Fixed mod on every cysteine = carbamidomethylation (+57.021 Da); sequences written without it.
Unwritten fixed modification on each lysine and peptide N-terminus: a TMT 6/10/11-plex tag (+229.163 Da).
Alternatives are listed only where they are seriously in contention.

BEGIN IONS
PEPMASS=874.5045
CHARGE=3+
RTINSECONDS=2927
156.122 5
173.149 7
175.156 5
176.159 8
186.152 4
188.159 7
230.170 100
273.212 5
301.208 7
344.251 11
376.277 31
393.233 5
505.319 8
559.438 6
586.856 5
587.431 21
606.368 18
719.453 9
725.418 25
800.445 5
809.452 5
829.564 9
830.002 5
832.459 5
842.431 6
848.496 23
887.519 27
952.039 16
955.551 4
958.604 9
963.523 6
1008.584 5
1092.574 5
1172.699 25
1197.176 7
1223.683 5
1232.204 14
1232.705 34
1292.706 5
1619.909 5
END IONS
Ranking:
1. KIEEVDKEDEITEK, probability 99%
PTMs: only the fixed ones | Theoretical neutral mass: 2620.4983 Da | Bond coverage: 11 of 13 | Protein match: Nucleolar protein 58 (Nop58, Q6DFW4) | Protein positions: 444-457 | Species: Mus musculus
Fragment annotation:
230.17	cleaved tag
376.28	y1
505.32	y2
559.44	a1
586.86	b6++
587.43	b1
606.37	y3
719.45	y4
725.42	y8++
829.56	b3
830.00	b8++
832.46	y10++
848.50	y5
887.52	b9++
952.04	b10++
958.60	b4
963.52	y6
1008.58	b11++
1092.57	y7
1172.70	b6

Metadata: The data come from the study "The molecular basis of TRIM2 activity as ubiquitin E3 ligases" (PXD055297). The study covers Homo sapiens and Mus musculus. Conditions of this sample: method: TMT isobaric labelling, high pH reversed-phase fractionation, nanoLC-MS/MS DDA; fraction: fraction 10. Proteolysis: trypsin. Precursor fragmentation: HCD.